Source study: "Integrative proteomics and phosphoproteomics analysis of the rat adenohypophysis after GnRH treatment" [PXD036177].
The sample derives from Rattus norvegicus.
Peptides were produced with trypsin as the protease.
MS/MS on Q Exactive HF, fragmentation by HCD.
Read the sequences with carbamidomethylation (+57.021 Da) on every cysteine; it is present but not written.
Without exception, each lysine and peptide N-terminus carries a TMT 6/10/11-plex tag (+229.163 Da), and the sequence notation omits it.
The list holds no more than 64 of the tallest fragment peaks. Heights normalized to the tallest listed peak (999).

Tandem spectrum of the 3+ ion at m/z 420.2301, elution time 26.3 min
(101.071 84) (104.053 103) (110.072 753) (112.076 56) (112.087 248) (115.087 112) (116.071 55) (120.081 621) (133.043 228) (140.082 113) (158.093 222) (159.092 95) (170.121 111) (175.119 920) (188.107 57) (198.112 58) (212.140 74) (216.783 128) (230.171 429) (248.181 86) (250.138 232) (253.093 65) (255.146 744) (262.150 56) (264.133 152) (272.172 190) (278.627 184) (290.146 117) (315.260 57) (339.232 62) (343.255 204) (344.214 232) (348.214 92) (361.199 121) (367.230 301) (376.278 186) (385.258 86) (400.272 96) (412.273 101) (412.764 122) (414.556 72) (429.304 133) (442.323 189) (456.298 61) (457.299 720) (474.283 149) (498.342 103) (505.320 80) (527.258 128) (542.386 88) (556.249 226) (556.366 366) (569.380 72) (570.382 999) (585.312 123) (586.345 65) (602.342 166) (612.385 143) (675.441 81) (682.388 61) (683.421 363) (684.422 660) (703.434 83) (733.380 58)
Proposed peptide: LVNFHEDR
Posterior probability: 99%
Other contenders: n/a
Mods: only the fixed ones
Formula: C53[13C]4H88N15[15N]O16
Intensity explained: 36%
Cleavages seen: 6 of 7
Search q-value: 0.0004
Source protein: A-kinase anchor protein 6 (Akap6, Q9WVC7)
Taxon: Rattus norvegicus
Order taken from the database: H5-E6
Fragment annotation: 175.119 [y1] | 290.146 [y2] | 556.249 [y4] | 278.627 [y4²⁺] | 343.255 [b1] | 442.323 [b2] | 556.366 [b3] | 703.434 [b4] | 158.093 [y1-NH3] | 315.260 [a1] | 675.441 [a4] | 414.556 [p-NH3³⁺] | 110.072 [imm(H)] | 112.087 [imm(R-NH3)] | 120.081 [imm(F)] | 230.171 [tag ion]